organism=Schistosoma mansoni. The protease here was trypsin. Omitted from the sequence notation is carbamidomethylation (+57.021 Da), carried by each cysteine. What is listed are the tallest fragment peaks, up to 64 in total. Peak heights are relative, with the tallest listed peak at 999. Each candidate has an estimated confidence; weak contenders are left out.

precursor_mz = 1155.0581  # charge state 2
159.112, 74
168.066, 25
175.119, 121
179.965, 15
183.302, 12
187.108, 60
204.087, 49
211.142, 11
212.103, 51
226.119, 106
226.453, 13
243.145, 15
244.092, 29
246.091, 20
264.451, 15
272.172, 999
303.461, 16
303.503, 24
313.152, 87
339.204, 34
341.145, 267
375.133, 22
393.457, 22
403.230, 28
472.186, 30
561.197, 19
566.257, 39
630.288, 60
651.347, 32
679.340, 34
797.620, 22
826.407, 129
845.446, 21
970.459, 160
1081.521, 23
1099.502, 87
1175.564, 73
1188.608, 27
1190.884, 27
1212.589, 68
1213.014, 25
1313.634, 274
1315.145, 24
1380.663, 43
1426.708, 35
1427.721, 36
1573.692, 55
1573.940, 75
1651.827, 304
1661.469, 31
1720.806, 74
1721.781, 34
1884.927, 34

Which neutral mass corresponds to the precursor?
2308.102 Da = 2 × (m/z − 1.00728).

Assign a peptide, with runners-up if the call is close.
SVMPGGEPQITLEGSPVENDPR (confidence 0.99)

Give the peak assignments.
159.112 -> a2, 175.119 -> y1, 187.108 -> b2, 212.103 -> int PGG, 226.119 -> int PQ, 244.092 -> int EN, 272.172 -> y2, 339.204 -> int PQI, 341.145 -> int PGGE, 566.257 -> int PGGEPQ, 630.288 -> y5, 826.407 -> y7, 970.459 -> y9, 1099.502 -> y10, 1212.589 -> y11, 1313.634 -> y12, 1426.708 -> y13, 1427.721 -> y13 13C, 1651.827 -> y15

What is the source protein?
Basement membrane-specific heparan sulfate proteoglycan core protein (A0A5K4FGK9), residues 1936 to 1957 (other genes whose proteins hold it: 3).

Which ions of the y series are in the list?
y1, y2, y5, y7, y9, y10, y11, y12, y13 and y15.